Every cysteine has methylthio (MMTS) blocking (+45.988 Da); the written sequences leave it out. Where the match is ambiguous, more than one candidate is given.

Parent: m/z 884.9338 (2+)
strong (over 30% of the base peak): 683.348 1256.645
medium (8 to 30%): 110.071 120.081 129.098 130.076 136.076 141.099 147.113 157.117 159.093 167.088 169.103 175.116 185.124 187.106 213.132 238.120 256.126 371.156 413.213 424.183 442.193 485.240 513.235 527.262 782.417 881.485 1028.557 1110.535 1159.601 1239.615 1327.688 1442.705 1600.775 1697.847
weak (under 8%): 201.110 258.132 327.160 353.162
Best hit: APSADAPMFVVGVNHEK - 0.99
Chemical formula: C78H121N21O24S | Mass error: -4.7 ppm | Share of listed intensity explained: 71% | Bonds covered: 14 of 16 | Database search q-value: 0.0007 | Peptide ends: one end was not made by the enzyme | Residues whose order the peaks leave open: G12-V13, H15-E16
Marked peaks: y1 at 147.113; y3 at 413.213; y4 at 527.262; y6 at 683.348; y7 at 782.417; y8 at 881.485; y9 at 1028.557; y10 at 1159.601; y11 at 1256.645; y12 at 1327.688; y13 at 1442.705; y15 at 1600.775; y16 at 1697.847; b3 at 256.126; b4 at 327.160; b5 at 442.193; b6 at 513.235; y11-NH3 at 1239.615; b3-H2O at 238.120; b5-H2O at 424.183; a6 at 485.240; PSAD internal at 371.156; immonium H at 110.071; immonium F at 120.081

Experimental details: In terms of species, the sample is from Acipenser baerii. Seminal plasma by double centrifugation, 3 kDa concentration; TCEP reduction, MMTS alkylation, trypsin digestion, HLB desalting; Evosep One with C18 column, Orbitrap Exploris 480 DDA HCD, four MS1 ranges (350-600, 600-800, 800-1400, 350-1400 m/z). The sample: material: seminal plasma; treatment: LH-RH injection. For digestion, trypsin was used. Run on Orbitrap Exploris 480.